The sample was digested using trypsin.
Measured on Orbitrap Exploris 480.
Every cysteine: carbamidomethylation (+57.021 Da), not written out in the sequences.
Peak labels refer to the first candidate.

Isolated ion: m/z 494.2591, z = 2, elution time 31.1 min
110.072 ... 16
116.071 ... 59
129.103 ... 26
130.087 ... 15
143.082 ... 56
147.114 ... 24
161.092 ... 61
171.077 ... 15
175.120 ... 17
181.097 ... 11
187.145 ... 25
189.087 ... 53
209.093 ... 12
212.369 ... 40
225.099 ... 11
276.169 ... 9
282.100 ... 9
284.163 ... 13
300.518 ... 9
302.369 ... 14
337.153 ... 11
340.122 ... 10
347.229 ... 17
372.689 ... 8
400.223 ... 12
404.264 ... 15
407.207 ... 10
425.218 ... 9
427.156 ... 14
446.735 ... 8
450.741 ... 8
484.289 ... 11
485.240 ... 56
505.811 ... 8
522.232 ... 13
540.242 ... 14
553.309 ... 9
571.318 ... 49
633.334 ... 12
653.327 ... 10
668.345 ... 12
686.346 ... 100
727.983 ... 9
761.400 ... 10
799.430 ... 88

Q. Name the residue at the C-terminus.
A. Lysine [K].

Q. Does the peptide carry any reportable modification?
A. No, none.

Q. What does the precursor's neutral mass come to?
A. The m/z less the proton mass (1.00728), all multiplied by 2, is 986.504 Da.

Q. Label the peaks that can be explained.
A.
- 147.114: y1
- 347.229: y3
- 484.289: y4
- 571.318: y5
- 686.346: y6
- 799.430: y7
- 400.223: y7²⁺
- 450.741: y8²⁺
- 189.087: b2
- 129.103: y1-H2O
- 130.087: y1-NH3
- 553.309: y5-H2O
- 668.345: y6-H2O
- 171.077: b2-H2O
- 284.163: b3-H2O
- 161.092: a2
- 225.099: int(SH)
- 427.156: int(DSHS)
- 110.072: Imm-H

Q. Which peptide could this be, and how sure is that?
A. STLDSHSLK
Confidence in the match: 0.99
Runners-up: none found

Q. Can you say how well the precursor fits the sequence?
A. Referenced to the computed m/z of 494.2589, the error is +0.4 ppm.

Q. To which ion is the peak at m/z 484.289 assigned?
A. Peak m/z 484.289 -> y4: the last 4 residues (HSLK), charge 1+.

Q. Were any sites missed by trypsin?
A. No missed cleavages.

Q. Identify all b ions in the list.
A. b2.